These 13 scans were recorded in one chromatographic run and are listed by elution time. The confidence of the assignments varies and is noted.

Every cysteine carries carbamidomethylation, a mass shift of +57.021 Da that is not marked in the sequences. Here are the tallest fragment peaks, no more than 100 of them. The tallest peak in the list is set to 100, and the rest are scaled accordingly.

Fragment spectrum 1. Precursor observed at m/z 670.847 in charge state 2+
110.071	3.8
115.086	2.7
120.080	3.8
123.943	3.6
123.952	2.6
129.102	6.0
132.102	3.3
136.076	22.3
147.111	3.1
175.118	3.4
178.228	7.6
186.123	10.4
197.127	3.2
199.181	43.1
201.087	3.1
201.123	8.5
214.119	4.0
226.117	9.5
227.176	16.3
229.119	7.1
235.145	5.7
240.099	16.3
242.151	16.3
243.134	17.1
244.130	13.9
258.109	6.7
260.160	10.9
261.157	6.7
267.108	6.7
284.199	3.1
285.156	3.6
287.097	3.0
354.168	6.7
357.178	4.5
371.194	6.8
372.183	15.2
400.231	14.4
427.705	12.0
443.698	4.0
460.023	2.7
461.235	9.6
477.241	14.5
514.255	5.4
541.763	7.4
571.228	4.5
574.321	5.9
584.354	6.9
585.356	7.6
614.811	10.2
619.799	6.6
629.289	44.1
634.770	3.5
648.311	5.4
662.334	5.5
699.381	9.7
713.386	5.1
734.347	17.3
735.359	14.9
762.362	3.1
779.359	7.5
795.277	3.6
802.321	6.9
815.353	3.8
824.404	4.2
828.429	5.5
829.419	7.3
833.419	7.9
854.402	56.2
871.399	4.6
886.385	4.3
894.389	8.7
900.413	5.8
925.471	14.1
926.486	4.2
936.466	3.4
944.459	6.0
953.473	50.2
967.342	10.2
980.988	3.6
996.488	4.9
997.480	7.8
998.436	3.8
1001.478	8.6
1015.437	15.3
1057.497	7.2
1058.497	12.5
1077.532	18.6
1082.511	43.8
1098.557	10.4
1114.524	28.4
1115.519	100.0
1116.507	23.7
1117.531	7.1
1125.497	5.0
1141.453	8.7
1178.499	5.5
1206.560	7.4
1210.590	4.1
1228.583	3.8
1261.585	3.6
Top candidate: LLGGGDEDAIRPQ
Reliability: moderate
Lower-ranked matches: n/a
Annotated peaks:
199.181: a2
227.176: b2
244.130: y2
284.199: b3
400.231: y3
584.354: y5
662.334: precursor-NH3++
699.381: y6
828.429: y7
1057.497: y10
1114.524: y11

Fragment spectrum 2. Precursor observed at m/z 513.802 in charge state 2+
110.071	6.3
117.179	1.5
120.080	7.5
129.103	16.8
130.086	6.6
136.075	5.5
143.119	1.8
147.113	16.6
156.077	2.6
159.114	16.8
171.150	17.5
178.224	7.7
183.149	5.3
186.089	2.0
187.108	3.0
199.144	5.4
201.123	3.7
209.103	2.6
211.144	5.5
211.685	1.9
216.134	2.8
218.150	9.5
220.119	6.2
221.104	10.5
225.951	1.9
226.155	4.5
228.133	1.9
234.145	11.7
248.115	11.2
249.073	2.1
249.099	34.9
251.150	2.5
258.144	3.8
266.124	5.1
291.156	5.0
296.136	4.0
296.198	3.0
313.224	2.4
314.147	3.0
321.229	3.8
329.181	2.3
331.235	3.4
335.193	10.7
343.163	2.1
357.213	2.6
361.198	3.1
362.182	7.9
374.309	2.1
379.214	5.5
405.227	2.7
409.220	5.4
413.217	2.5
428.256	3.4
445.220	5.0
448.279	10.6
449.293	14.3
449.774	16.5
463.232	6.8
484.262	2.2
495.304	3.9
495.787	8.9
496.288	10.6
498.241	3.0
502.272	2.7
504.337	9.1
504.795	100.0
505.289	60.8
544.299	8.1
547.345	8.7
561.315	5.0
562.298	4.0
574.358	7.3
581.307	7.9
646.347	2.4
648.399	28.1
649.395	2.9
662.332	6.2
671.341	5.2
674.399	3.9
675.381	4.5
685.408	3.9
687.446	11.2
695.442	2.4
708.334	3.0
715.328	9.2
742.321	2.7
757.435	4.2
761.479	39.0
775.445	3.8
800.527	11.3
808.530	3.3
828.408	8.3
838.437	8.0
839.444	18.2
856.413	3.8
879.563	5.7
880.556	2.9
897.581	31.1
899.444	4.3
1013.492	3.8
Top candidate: QHLTVLTSK
Reliability: very high
Lower-ranked matches: n/a
Calculated monoisotopic mass: 1025.5869 Da | From protein: Neuroendocrine convertase 2 (Pcsk2, P21661)
Annotated peaks:
110.071: H immonium
129.103: y1-H2O
130.086: y1-NH3
147.113: y1
201.123: int TV
216.134: y2-H2O
234.145: y2
248.115: b2-H2O
249.099: b2-NH3
251.150: int HL
266.124: b2
335.193: y3
361.198: b3-H2O
362.182: b3-NH3
379.214: b3
448.279: y4
449.774: y8++
463.232: b4-NH3
504.795: precursor-H2O++
505.289: precursor-NH3++
547.345: y5
561.315: b5-H2O
562.298: b5-NH3
648.399: y6
674.399: b6-H2O
675.381: b6-NH3
761.479: y7
775.445: b7-H2O

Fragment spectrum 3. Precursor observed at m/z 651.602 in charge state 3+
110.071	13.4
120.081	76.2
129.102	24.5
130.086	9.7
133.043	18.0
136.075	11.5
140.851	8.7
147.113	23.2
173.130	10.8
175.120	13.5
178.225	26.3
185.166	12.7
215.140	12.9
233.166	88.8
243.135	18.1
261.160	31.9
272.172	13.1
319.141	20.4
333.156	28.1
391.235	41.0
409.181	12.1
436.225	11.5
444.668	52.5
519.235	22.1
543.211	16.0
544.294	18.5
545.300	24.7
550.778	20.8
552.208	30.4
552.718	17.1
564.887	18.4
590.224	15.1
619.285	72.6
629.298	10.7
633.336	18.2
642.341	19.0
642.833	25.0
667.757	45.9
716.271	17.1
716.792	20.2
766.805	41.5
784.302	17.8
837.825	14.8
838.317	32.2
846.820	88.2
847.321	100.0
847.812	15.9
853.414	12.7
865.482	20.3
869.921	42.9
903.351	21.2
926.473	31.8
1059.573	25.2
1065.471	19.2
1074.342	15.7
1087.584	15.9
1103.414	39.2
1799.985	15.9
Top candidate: FLCTGGVDPYADPNTCK and a calcium ion in place of two protons (+37.947 Da), position not fixed by the fragments
Reliability: low
Lower-ranked matches: n/a
Annotated peaks:
120.081: F immonium
129.102: y1-H2O
130.086: y1-NH3
133.043: C(cam) immonium
136.075: Y immonium
147.113: y1
233.166: a2
261.160: b2
543.211: y9-H2O++
552.208: y9++
619.285: y5
716.271: y13++
766.805: y14++
837.825: y15-H2O++
838.317: y15-NH3++
846.820: y15++
847.321: y15++ 13C
903.351: y16++
1103.414: y9

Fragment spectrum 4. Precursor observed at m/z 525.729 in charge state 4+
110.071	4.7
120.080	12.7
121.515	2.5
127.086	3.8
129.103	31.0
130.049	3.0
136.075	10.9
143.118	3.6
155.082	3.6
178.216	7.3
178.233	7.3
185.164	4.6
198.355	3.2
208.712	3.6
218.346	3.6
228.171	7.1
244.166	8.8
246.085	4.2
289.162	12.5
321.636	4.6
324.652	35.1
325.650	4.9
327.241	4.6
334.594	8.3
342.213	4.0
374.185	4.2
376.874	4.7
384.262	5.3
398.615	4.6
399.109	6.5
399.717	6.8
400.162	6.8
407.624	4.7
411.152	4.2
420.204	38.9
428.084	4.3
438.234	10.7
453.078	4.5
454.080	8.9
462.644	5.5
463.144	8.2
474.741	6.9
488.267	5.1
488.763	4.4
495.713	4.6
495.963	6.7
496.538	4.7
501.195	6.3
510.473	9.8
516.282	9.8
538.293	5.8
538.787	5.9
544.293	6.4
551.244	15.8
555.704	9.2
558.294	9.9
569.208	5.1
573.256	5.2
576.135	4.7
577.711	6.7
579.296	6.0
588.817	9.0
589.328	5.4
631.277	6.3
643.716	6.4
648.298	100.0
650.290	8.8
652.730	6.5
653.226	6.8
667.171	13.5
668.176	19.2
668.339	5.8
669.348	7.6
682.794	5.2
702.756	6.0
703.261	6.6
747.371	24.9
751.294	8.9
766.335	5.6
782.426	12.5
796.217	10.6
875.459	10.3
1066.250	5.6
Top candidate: DFHVDEQTTVKVPMMNR + an iron(III) ion in place of three protons (+52.911 Da) (site open)
Reliability: high
Lower-ranked matches: n/a
From protein: Alpha-1-antiproteinase (SERPINA1, P34955)
Annotated peaks:
110.071: H immonium
120.080: F immonium
228.171: int VK
289.162: y2
324.652: y5++
327.241: int VKV
374.185: y6++
398.615: b6++
400.162: b3
420.204: y3
438.234: y7++
462.644: b7++
538.293: y9++
551.244: y4
588.817: y10++
631.277: y5-NH3
648.298: y5
667.171: b5
747.371: y6
766.335: b13-H2O++
796.217: b6
875.459: y7

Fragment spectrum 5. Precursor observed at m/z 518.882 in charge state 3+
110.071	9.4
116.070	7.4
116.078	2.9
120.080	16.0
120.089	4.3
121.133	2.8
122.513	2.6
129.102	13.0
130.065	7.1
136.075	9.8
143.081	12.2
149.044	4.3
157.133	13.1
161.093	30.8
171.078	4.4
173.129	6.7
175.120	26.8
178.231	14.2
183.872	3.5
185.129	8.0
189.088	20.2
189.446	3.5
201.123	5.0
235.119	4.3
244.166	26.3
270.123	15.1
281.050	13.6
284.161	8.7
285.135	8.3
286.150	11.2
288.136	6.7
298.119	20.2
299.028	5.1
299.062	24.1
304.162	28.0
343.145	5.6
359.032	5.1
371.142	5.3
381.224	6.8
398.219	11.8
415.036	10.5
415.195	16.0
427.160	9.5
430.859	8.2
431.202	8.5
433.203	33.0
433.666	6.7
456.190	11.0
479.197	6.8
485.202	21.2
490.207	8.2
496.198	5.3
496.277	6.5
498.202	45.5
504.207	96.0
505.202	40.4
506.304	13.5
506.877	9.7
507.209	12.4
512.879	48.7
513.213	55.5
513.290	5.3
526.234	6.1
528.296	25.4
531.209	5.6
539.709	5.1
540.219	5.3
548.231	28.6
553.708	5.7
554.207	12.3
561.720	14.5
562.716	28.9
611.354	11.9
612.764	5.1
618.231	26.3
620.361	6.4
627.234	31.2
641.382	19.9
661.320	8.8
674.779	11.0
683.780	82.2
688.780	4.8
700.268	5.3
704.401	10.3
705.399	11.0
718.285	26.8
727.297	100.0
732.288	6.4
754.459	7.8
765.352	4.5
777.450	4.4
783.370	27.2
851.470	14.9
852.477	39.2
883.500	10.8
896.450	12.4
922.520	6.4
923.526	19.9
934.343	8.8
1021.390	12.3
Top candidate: TSLEDFYLDEER with a calcium ion in place of two protons (+37.947 Da) (unlocalised)
Reliability: high
Lower-ranked matches: n/a
From protein: Pigment epithelium-derived factor (SERPINF1, Q95121)
Annotated peaks:
120.080: F immonium
136.075: Y immonium
161.093: a2
171.078: b2-H2O
173.129: int SL-CO
175.120: y1
189.088: b2
201.123: int SL
284.161: b3-H2O
286.150: y2-H2O
304.162: y2
415.195: y3-H2O
433.203: y3
456.190: y10+++
485.202: y11+++
512.879: precursor-H2O+++
513.213: precursor-NH3+++
531.209: y4-NH3
548.231: y4
553.708: y8-H2O++
554.207: y8-NH3++
562.716: y8++
618.231: y9-H2O++
627.234: y9++
661.320: y5
674.779: y10-H2O++
683.780: y10++
718.285: y11-H2O++
727.297: y11++

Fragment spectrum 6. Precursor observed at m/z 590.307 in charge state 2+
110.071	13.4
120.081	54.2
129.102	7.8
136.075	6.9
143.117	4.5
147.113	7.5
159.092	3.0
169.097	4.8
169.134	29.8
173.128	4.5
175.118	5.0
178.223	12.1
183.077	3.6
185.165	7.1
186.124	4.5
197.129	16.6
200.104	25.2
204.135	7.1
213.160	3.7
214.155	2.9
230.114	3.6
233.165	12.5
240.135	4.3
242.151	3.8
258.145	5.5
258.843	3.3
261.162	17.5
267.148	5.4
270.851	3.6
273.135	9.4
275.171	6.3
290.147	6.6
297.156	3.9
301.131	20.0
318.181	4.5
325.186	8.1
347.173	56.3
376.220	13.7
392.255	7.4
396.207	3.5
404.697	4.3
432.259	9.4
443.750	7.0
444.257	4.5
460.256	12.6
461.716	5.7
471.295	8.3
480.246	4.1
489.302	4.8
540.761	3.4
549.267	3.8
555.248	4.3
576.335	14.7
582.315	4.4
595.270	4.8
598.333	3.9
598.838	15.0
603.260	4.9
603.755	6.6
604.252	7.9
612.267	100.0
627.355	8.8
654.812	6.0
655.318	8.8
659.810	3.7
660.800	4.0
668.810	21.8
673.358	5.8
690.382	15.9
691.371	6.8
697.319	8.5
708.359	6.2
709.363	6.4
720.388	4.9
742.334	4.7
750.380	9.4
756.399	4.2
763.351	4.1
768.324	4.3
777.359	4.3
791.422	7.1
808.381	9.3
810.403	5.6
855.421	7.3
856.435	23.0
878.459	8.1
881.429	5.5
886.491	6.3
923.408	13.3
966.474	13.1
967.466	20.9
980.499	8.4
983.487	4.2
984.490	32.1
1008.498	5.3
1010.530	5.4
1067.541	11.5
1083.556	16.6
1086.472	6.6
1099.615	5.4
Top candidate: PVQFLDFEGK
Reliability: high
Lower-ranked matches: n/a
Calculated monoisotopic mass: 1178.5972 Da | From protein: Sodium-coupled neutral amino acid transporter 5 (Slc38a5, Q3U1J0)
Annotated peaks:
120.081: F immonium
129.102: y1-H2O
147.113: y1
169.134: a2
186.124: y2-H2O
197.129: b2
204.135: y2
325.186: b3
480.246: y4
595.270: y5
708.359: y6
855.421: y7
966.474: y8-NH3
983.487: y8

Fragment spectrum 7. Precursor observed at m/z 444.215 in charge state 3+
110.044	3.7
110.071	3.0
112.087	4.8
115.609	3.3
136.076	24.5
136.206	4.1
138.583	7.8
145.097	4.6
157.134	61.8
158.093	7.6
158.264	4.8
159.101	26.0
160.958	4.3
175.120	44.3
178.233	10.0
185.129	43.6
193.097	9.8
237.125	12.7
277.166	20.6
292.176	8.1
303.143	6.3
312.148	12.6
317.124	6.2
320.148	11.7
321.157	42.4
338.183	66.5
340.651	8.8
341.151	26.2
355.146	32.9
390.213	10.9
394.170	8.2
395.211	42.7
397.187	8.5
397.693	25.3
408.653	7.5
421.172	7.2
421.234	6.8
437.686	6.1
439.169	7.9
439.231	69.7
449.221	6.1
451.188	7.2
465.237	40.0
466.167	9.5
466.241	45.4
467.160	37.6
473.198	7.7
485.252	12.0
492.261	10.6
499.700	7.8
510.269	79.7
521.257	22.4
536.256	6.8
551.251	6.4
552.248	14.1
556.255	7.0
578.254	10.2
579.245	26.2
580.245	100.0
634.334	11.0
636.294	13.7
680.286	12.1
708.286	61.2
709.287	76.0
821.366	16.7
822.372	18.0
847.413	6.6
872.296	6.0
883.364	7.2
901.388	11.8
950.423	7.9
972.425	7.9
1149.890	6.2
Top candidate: LALDLEIATYR plus an iron(III) ion in place of three protons (+52.911 Da), site not determined
Reliability: moderate
Lower-ranked matches: LALDIEIATYR + an iron(III) ion in place of three protons (+52.911 Da) (site open) (very low)
Annotated peaks, assuming the first:
112.087: R-NH3 immonium
136.076: Y immonium
157.134: a2
158.093: y1-NH3
175.120: y1
185.129: b2
321.157: y2-NH3
338.183: y2
439.231: y3
492.261: y4-H2O
510.269: y4
680.286: a6
708.286: b6
821.366: b7

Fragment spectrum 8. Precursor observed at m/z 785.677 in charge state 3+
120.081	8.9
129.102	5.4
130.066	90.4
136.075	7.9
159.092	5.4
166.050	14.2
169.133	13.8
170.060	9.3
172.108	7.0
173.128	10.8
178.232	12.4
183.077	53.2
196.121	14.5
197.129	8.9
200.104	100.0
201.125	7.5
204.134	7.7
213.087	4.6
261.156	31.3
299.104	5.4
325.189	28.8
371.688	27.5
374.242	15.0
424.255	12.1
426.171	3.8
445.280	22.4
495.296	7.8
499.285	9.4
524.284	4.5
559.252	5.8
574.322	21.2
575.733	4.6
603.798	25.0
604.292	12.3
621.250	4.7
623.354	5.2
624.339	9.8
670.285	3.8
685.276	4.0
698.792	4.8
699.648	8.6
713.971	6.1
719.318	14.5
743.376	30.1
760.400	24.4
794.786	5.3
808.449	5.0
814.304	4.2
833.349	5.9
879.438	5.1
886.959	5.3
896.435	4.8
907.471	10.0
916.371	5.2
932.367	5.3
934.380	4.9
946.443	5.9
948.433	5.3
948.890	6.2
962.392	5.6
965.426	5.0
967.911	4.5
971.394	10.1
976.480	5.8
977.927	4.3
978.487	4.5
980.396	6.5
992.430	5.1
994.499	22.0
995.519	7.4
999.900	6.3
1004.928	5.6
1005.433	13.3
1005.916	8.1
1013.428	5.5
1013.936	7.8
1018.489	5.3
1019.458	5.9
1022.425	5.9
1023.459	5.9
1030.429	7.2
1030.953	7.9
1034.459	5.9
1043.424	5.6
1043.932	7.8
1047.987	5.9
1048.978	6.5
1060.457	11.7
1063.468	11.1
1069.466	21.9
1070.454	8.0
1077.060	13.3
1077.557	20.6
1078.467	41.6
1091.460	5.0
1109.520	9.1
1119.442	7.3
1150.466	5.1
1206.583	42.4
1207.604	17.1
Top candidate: AQPVQVAEGSEPDSFWEALGGK plus an iron(III) ion in place of three protons (+52.911 Da), site not determined
Reliability: high
Lower-ranked matches: n/a
From protein: Gelsolin (GSN, Q3SX14)
Annotated peaks:
120.081: F immonium
129.102: y1-H2O
159.092: W immonium
169.133: int PV-CO
172.108: a2
183.077: b2-NH3
197.129: int PV
200.104: b2
204.134: y2
213.087: int PD
261.156: y3
325.189: int QPV
374.242: y4
424.255: int PVQV
445.280: y5
495.296: int PVQVA
524.284: b5
574.322: y6
603.798: y11++
623.354: b6
743.376: y7-NH3
760.400: y7
907.471: y8
916.371: y17++
971.394: y18-H2O++
976.480: y9-H2O
980.396: y18++
994.499: y9
1069.466: y20-H2O++
1078.467: y20++
1109.520: y10
1206.583: y11

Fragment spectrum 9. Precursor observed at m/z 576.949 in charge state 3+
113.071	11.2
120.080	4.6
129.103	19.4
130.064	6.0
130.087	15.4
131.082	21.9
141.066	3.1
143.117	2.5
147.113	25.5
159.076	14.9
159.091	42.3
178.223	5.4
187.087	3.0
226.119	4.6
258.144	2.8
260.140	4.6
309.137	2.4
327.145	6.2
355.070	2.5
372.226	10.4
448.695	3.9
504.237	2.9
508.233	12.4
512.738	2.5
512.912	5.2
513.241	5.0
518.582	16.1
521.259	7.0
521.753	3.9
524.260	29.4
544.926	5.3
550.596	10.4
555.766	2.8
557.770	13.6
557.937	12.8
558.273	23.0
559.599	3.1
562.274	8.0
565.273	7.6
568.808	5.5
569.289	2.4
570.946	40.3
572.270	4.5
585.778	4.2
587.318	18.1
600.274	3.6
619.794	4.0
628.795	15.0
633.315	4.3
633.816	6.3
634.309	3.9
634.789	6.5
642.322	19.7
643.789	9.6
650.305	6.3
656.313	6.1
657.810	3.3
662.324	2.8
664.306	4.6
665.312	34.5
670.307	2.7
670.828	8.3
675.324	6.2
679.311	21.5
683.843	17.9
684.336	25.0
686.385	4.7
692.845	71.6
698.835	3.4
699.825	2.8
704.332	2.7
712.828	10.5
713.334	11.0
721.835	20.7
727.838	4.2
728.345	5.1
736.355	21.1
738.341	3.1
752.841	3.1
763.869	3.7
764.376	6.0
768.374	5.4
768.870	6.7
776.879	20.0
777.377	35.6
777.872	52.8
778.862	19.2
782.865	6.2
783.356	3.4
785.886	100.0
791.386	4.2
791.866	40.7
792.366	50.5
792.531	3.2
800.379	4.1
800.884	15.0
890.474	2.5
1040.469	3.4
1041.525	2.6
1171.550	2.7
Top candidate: no confident match

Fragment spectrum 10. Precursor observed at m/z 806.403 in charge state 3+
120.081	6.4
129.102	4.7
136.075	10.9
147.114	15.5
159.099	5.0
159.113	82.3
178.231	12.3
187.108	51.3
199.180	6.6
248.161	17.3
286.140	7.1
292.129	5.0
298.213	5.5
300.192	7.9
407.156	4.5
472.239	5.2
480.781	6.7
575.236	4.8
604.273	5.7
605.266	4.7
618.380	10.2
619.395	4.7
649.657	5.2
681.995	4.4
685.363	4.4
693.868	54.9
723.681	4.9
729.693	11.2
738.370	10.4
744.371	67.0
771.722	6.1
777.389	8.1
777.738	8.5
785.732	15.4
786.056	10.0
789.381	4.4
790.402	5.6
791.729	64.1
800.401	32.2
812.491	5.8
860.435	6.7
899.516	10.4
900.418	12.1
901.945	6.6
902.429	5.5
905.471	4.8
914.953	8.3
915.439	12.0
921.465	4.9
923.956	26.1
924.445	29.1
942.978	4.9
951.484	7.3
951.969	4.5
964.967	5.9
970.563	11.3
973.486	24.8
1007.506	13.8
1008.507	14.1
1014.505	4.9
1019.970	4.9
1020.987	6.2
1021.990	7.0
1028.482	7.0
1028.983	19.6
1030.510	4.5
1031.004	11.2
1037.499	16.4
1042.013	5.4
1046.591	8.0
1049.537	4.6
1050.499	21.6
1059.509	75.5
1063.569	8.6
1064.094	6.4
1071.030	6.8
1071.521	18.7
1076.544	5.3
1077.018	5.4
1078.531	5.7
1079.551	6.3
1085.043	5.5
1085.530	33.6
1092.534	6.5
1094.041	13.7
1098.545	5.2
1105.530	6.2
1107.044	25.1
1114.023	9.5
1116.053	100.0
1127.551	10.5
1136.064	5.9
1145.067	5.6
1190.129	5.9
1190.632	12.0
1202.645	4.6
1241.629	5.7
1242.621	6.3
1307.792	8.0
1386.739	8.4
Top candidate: SVLGDVGITEVFSDRADLSGITK + a calcium ion in place of two protons (+37.947 Da) (site open)
Reliability: low
Lower-ranked matches: n/a
Annotated peaks:
120.081: F immonium
129.102: y1-H2O
147.114: y1
159.113: a2
187.108: b2
248.161: y2
286.140: int LGD
300.192: b3
472.239: b5
480.781: y9++
618.380: y6
744.371: y21+++
777.389: y22+++
800.401: precursor-H2O+++
900.418: b17++
914.953: y17-H2O++
915.439: y17-NH3++
923.956: y17++
964.967: y18-NH3++
973.486: y18++
1019.970: b20-H2O++
1021.990: y19-H2O++
1028.983: b20++
1031.004: y19++
1050.499: y20-H2O++
1059.509: y20++
1077.018: b21-NH3++
1085.530: b21++
1107.044: y21-H2O++
1116.053: y21++
1127.551: b22-NH3++
1136.064: b22++

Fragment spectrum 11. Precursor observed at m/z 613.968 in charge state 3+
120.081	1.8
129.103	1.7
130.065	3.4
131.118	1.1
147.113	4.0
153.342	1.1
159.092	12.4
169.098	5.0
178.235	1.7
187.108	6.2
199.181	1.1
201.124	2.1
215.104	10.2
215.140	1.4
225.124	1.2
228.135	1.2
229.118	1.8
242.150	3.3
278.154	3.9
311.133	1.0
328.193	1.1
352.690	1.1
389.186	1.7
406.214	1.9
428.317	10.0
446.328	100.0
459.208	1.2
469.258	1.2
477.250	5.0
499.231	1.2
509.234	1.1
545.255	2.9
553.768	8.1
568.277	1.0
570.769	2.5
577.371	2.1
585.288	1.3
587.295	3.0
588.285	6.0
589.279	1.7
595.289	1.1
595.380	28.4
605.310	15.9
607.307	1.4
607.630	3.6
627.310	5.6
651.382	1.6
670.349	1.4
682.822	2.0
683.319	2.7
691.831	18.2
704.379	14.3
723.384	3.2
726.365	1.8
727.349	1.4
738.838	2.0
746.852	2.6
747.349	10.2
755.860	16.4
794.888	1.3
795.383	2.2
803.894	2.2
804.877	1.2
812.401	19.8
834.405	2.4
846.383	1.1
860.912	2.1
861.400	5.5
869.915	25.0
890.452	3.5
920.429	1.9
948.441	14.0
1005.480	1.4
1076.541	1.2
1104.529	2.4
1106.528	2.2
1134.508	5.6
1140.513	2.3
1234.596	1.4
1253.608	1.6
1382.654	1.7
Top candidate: no reliable match

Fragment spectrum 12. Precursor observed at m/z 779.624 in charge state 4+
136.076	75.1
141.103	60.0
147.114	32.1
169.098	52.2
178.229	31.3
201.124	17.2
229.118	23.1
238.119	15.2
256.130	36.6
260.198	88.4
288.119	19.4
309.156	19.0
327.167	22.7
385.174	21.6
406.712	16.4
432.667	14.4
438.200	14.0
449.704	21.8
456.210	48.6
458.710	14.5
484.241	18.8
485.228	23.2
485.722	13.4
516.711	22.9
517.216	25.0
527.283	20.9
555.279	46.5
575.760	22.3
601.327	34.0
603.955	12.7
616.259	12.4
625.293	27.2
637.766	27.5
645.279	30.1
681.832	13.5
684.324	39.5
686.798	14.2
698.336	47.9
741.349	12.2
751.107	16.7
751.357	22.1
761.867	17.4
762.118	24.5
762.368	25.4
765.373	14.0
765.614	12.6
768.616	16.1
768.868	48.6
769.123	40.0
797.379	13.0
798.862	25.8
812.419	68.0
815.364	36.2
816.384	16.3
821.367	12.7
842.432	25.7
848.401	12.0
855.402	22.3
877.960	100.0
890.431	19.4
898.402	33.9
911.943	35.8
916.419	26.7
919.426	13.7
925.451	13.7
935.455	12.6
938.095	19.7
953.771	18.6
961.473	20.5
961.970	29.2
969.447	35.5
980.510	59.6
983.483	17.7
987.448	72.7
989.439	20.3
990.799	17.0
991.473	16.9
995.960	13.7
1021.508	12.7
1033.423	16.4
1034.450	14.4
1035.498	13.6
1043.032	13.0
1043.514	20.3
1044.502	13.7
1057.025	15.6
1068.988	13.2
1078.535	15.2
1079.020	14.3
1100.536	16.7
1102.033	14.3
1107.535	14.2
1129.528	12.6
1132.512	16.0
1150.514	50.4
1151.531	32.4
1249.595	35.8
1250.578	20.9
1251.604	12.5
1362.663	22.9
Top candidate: not identified

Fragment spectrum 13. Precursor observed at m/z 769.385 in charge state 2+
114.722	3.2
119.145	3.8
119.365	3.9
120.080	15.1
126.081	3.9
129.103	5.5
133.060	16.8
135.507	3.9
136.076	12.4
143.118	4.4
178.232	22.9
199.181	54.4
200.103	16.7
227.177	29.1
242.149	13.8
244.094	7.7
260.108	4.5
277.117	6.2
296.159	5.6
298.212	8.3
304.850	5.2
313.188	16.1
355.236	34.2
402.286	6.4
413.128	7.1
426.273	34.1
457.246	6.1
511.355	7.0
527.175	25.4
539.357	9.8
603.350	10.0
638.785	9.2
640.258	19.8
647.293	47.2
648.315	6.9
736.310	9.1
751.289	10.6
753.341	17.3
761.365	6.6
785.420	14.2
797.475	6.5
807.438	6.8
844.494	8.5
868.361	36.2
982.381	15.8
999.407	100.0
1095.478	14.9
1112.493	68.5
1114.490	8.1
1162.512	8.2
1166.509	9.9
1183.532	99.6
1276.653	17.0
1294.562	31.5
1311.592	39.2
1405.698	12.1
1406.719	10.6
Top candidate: LLQALMDILNEEN with a sodium ion in place of a proton (+21.982 Da) (unlocalised)
Reliability: high
Lower-ranked matches: n/a
From protein: Neuroendocrine convertase 1 (Pcsk1, P63239)
Annotated peaks:
133.060: y1
199.181: a2
200.103: int QA
227.177: b2
242.149: int LQ
244.094: y2-H2O
313.188: int LQA
355.236: b3
413.128: y3
426.273: b4
527.175: y4
539.357: b5
640.258: y5
736.310: y6-NH3
753.341: y6
785.420: b7
868.361: y7
982.381: y8-NH3
999.407: y8
1095.478: y9-NH3
1112.493: y9
1166.509: y10-NH3
1183.532: y10
1276.653: b11
1294.562: y11-NH3
1311.592: y11
1405.698: b12

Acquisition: The material is from Mus musculus. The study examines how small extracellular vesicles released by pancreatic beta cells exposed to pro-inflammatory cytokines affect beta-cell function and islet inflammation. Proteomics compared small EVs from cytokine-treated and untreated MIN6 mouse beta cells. The sample: strain: MIN6; material: small extracellular vesicles from beta cells. Enzyme: trypsin. The peptide ions were fragmented by HCD; the mass spectrometer was Orbitrap Fusion Lumos.